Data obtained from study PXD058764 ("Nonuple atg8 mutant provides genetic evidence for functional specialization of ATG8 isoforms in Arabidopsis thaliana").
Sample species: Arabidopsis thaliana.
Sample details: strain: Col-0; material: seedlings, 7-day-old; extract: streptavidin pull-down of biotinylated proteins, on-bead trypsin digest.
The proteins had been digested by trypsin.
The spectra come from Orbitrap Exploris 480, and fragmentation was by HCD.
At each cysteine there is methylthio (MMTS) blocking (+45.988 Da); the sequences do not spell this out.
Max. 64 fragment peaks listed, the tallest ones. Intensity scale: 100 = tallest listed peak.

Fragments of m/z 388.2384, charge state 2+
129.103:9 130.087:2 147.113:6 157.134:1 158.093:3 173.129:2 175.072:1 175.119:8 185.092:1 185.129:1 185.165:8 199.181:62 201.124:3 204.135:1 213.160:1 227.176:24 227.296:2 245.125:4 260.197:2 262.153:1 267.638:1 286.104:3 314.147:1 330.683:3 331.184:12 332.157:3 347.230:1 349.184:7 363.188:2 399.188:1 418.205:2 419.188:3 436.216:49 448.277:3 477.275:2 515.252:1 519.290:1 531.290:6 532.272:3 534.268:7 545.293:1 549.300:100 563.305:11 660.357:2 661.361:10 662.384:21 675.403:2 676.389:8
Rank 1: LLISSSR (prob. 65%); LLLSSSR (prob. 25%); ILISSSR (prob. 10%)
I/L variants: identical fragment masses.
Identified fragments (best match):
| m/z | ion |
|---|---|
| 175.119 | y1 |
| 262.153 | y2 |
| 349.184 | y3 |
| 436.216 | y4 |
| 549.300 | y5 |
| 662.384 | y6 |
| 227.176 | b2 |
| 158.093 | y1-NH3 |
| 245.125 | y2-NH3 |
| 332.157 | y3-NH3 |
| 418.205 | y4-H2O |
| 419.188 | y4-NH3 |
| 531.290 | y5-H2O |
| 532.272 | y5-NH3 |
| 199.181 | a2 |
| 173.129 | internal-IS-CO |
| 175.072 | internal-SS |
| 201.124 | internal-IS |